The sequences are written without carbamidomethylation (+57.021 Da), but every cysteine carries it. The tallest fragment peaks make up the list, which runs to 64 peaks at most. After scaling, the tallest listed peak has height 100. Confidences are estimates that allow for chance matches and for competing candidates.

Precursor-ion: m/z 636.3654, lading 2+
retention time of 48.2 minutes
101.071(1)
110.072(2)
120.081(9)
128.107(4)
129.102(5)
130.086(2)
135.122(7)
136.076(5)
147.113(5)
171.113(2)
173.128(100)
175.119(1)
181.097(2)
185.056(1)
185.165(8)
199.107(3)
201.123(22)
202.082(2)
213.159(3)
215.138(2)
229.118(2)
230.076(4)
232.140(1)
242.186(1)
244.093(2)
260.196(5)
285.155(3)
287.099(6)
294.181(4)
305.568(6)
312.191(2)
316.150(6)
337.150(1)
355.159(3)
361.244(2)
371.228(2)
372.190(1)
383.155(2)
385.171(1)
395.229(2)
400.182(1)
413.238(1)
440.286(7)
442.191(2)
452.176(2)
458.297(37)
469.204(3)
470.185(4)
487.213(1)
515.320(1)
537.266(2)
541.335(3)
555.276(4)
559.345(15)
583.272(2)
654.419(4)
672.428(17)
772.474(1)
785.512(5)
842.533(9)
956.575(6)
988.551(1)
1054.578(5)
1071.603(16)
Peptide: SIDNGLLTPTLK, 0.99
Modified residues: none
Error: +2.3 ppm
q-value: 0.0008
Protein match: Long-chain-fatty-acid--CoA ligase 1 (Acsl1, P41216)
Location: 665-676
Taxon: Mus musculus
Precursor neutral mass: 1270.716 Da
Termini: one end was not made by the enzyme
Residues whose order the peaks leave open: S1-I2
Explained peaks:
a2: 173.128
y4: 458.297
b2: 201.123
y6: 672.428
y10: 1071.603
y5: 559.345
y8: 842.533
y4-18: 440.286
b3: 316.150
int(DNG): 287.099
y9: 956.575
y1: 147.113
y2: 260.196
y10-17: 1054.578
y7: 785.512
y1-18: 129.102
b5-17: 470.185
int(DN): 230.076
y6-18: 654.419
int(LTP-18): 294.181
b5-18: 469.204
int(TP): 199.107
y5-18: 541.335
int(NGL): 285.155
y3: 361.244
int(ID): 229.118
int(LTP): 312.191
int(TP-18): 181.097
y1-17: 130.086
int(DN-28): 202.082
int(GL): 171.113
int(LT): 215.138
b6-17: 583.272
int(LTPT): 413.238
int(IDNG): 400.182
b5: 487.213
y2-18: 242.186

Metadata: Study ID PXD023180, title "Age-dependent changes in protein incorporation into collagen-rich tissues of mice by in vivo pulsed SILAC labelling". Organism of origin: Mus musculus. Sample conditions: treatment: pulsed SILAC heavy lysine diet. enzyme=trypsin. Precursor fragmentation: HCD.